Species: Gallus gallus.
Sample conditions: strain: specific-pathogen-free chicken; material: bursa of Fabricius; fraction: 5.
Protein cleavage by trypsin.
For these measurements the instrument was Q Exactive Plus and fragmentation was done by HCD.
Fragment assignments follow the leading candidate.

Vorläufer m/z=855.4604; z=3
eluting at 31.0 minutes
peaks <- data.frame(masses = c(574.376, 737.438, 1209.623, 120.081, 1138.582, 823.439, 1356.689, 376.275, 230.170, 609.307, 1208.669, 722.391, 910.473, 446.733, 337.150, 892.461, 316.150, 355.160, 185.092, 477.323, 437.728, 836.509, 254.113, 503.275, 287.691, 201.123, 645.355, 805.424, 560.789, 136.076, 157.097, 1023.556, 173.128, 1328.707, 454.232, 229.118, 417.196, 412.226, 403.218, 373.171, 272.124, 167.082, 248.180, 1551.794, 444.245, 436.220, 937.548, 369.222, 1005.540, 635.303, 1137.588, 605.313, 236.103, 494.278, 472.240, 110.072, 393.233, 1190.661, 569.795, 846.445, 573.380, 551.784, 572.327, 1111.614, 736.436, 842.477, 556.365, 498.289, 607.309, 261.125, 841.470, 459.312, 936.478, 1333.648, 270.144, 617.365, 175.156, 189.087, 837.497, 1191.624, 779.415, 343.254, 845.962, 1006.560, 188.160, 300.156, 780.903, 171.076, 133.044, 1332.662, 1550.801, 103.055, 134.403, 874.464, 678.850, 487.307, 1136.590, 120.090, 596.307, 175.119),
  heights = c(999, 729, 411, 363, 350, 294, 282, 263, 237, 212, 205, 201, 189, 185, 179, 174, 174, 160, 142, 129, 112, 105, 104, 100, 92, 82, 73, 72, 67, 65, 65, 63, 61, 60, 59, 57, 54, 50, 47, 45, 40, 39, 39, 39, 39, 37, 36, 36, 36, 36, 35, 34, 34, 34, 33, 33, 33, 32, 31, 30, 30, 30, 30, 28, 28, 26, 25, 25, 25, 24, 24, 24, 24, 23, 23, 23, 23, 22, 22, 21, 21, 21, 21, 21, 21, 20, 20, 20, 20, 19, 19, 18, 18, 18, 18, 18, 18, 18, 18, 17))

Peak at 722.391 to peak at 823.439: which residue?
Delta = 101.048; match: threonine (T) (residue mass 101.048).

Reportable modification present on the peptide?
Yes, the peptide has a TMT 6/10/11-plex tag on the N-terminus and a TMT 6/10/11-plex tag on K19.

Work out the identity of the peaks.
y1 +K[TMT6plex]	376.275
y2 +T	477.323
y3 +P	574.376
y3 2+	287.691
y4 +Y	737.438
y4 2+	369.222
y5 +V	836.509
y6 +T	937.548
y8 +SS	1111.614
y9 +P	1208.669
b1 +[TMT6plex]-Y	393.233
b2 +T	494.278
b3 +D	609.307
b4 +L	722.391
b5 +T	823.439
b6 +S	910.473
b7 +L	1023.556
b8 +D	1138.582
b9 +A	1209.623
b10 +F	1356.689
y2-H2O	459.312
y3-H2O	556.365
y9-H2O	1190.661
b5-H2O	805.424
b6-H2O	892.461
b7-H2O	1005.540
int. PS-CO	157.097
int. PS-H2O	167.082
int. TS-H2O	171.076
int. SL-CO	173.128
int. PS	185.092
int. TS	189.087
int. SL	201.123
int. DL	229.118
int. PSS-H2O	254.113
int. YP	261.125
int. PSS	272.124
int. LDA	300.156
int. SLD	316.150
int. PSST	373.171
int. DLTS	417.196
int. PSSTV	472.240
int. PSSTVY	635.303
imm(F)	120.081
imm(Y)	136.076
cleaved tag	230.170

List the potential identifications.
[TMT6plex]-YTDLTSLDAFPSSTVYPTK[TMT6plex]
Confidence: 90%

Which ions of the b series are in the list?
b1, b2, b3, b4, b5, b6, b7, b8, b9 and b10.

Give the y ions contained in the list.
y1, y2, y3, y4, y5, y6, y8 and y9.

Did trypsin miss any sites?
None.

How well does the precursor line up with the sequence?
Error in ppm: +5.1 (calculated m/z 855.4561).